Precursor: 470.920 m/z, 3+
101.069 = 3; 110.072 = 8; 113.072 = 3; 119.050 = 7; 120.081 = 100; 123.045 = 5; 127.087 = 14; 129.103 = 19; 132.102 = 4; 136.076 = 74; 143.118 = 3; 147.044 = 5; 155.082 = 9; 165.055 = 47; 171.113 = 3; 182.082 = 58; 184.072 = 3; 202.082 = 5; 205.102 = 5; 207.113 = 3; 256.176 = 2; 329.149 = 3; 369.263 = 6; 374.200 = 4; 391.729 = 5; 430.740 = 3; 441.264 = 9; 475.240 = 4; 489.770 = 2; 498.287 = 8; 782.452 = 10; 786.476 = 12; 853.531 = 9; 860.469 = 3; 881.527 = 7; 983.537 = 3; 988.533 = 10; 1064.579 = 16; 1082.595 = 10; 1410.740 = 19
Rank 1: KVREPTAVNSFY, probable
Chemical formula: C64H99N17O19
Matched intensity: 66%
Bond coverage: 5 of 11
Protein: Coiled-coil domain-containing protein 14 (CCDC14, Q49A88)
Protein positions: 21-32
Organism: Homo sapiens
Stretches of unproven order: K1-A7
Fragment assignments:
101.069 = 3 n/a; 110.072 = 8 n/a; 113.072 = 3 n/a; 119.050 = 7 n/a; 120.081 = 100 immonium F; 123.045 = 5 n/a; 127.087 = 14 n/a; 129.103 = 19 n/a; 132.102 = 4 n/a; 136.076 = 74 immonium Y; 143.118 = 3 int(AV-CO); 147.044 = 5 n/a; 155.082 = 9 n/a; 165.055 = 47 n/a; 171.113 = 3 int(AV); 182.082 = 58 y1; 184.072 = 3 int(NS-H2O); 202.082 = 5 int(NS); 205.102 = 5 n/a; 207.113 = 3 n/a; 256.176 = 2 int(VR); 329.149 = 3 y2; 369.263 = 6 n/a; 374.200 = 4 n/a; 391.729 = 5 b7 2+; 430.740 = 3 n/a; 441.264 = 9 b8 2+; 475.240 = 4 n/a; 489.770 = 2 b9-NH3 2+; 498.287 = 8 b9 2+; 782.452 = 10 b7; 786.476 = 12 n/a; 853.531 = 9 a8; 860.469 = 3 n/a; 881.527 = 7 b8; 983.537 = 3 n/a; 988.533 = 10 n/a; 1064.579 = 16 b10-H2O; 1082.595 = 10 b10; 1410.740 = 19 parent

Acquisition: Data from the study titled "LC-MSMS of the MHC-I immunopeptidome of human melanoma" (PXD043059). The biological material was derived from Homo sapiens. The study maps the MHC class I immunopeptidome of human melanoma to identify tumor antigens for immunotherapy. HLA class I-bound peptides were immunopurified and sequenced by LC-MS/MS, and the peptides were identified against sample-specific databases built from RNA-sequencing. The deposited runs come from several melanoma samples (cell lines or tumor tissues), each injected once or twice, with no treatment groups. Experimental condition: extract: MHC class I immunoprecipitated peptides. Take into account that no protease digestion was applied to these peptides. Which instrument? orbitrap.